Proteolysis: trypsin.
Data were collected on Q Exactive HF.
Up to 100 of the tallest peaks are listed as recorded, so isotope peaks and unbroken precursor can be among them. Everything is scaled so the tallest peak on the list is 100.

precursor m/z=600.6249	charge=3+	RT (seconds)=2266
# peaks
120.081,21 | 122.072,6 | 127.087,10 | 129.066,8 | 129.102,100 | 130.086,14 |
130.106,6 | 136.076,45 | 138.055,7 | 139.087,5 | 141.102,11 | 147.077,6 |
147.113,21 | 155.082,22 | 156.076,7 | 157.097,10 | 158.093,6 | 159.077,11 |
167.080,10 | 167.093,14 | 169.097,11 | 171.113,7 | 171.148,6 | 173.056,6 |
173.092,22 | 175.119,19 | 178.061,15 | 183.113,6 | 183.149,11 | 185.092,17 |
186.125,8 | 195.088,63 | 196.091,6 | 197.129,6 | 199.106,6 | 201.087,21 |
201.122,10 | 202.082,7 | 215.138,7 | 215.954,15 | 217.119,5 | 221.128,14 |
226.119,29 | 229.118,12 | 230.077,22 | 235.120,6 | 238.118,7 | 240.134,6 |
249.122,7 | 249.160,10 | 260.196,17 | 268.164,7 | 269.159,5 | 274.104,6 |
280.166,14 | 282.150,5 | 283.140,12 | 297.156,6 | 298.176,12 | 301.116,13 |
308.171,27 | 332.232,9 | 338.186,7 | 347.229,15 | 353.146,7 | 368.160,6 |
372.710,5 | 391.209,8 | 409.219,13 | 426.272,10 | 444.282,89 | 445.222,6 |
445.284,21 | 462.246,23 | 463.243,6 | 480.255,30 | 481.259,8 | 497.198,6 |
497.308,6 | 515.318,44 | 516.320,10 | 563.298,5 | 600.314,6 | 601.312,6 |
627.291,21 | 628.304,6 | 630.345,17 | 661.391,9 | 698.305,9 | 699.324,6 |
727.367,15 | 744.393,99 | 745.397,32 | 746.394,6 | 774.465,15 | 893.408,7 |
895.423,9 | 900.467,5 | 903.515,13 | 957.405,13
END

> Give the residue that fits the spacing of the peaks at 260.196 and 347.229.
Gap: 87.033 | Match: serine (S) | Residue mass: 87.032

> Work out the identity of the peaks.
y1 = 147.11 | y2 = 260.20 | y3 = 347.23 | y4 = 444.28 | y5 = 515.32 | y6 = 630.35 | y7 = 744.39 | b2 = 195.09 | b3 = 308.17 | b4 = 409.22 | b5 = 480.26 | b6 = 627.29 | b10 = 957.41 | y1-H2O = 129.10 | y1-NH3 = 130.09 | y4-H2O = 426.27 | y5-H2O = 497.31 | y5-H2O(2+) = 249.16 | y7-NH3 = 727.37 | b4-H2O = 391.21 | b5-H2O = 462.25 | b10-CH4SO = 893.41 | a2 = 167.09 | AP-CO internal = 141.10 | TA-H2O internal = 155.08 | GV internal = 157.10 | TG internal = 159.08 | PS-H2O internal = 167.08 | AP internal = 169.10 | GD internal = 173.06 | TA internal = 173.09 | SL-H2O internal = 183.11 | PS internal = 185.09 | LT-H2O internal = 197.13 | SL internal = 201.12 | ND-CO internal = 202.08 | LT internal = 215.14 | ND internal = 230.08 | TGD internal = 274.10 | PSL-H2O internal = 280.17 | PSL internal = 298.18 | NDA internal = 301.12 | y1-H2O iso1 = 130.11 | b2 iso1 = 196.09 | y4 iso1 = 445.28 | b5 iso1 = 481.26 | y5 iso1 = 516.32 | y7 iso1 = 745.40

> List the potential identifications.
{"GHLTAM[Oxidation]TGDGVNDAPSLK": 0.99}

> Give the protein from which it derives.
Plasma membrane ATPase (An09g05950, A0A3F3R694, Aspergillus niger), residues 700 to 717 (other genes whose proteins hold it: 21).

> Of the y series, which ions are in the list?
y1, y2, y3, y4, y5, y6 and y7.